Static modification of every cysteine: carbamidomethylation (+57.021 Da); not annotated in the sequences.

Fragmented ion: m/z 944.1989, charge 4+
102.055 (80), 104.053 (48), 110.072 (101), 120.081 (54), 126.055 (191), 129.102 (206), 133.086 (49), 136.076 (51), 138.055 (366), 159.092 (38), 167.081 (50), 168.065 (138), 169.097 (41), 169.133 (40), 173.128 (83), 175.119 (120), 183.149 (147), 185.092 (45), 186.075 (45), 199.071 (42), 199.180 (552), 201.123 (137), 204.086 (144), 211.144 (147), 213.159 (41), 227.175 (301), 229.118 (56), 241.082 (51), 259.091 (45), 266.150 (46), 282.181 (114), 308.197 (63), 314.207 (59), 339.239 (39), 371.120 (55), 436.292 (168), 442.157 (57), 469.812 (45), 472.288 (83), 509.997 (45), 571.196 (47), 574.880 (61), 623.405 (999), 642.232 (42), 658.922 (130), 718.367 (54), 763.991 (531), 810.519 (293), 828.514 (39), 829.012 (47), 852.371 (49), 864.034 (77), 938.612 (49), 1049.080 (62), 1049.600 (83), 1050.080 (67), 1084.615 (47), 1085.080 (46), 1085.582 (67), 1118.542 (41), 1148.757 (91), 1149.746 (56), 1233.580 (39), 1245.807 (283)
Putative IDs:
* ILSSMGNDDKS(+79.97)S(+79.97)IAGS(+79.97)EDAEPLAPPIKPIKPVTR - 0.30
* ILSS(+79.97)MGNDDKS(+79.97)SIAGS(+79.97)EDAEPLAPPIKPIKPVTR - 0.20
* ILSS(+79.97)MGNDDKSS(+79.97)IAGS(+79.97)EDAEPLAPPIKPIKPVTR - 0.20
Measured neutral mass: 3772.766 Da
Ions assigned, taking the likeliest candidate:
- y1, 175.12
- y4, 472.29
- y7, 810.52
- y8, 938.61
- y8(2+), 469.81
- y10, 1148.76
- y10(2+), 574.88
- y11, 1245.81
- y11(2+), 623.41
- y12(2+), 658.92
- y14(2+), 763.99
- y15(2+), 828.51
- y16(2+), 864.03
- b2, 227.18
- b3, 314.21
- y20-98(2+), 1049.08
- y21-98(2+), 1084.62
- a2, 199.18
- int AP, 169.10
- int LS-28, 173.13
- int PL-28, 183.15
- int LS, 201.12
- int PL, 211.14
- int APP, 266.15
- int PLA, 282.18
- int PPI, 308.20
- int PIK, 339.24
- int PPIK, 436.29
- immonium E, 102.06
- immonium M, 104.05
- y15(2+) 13C, 829.01

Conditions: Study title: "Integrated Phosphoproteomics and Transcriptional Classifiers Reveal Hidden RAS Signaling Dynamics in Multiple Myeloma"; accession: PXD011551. The sample was taken from Homo sapiens. Recorded for this sample: health: multiple myeloma; strain: AMO-1; extract: phosphopeptide enrichment (Fe3+-IMAC). Protein digestion was performed with trypsin. Instrument used: Q Exactive Plus. Fragmentation used: HCD.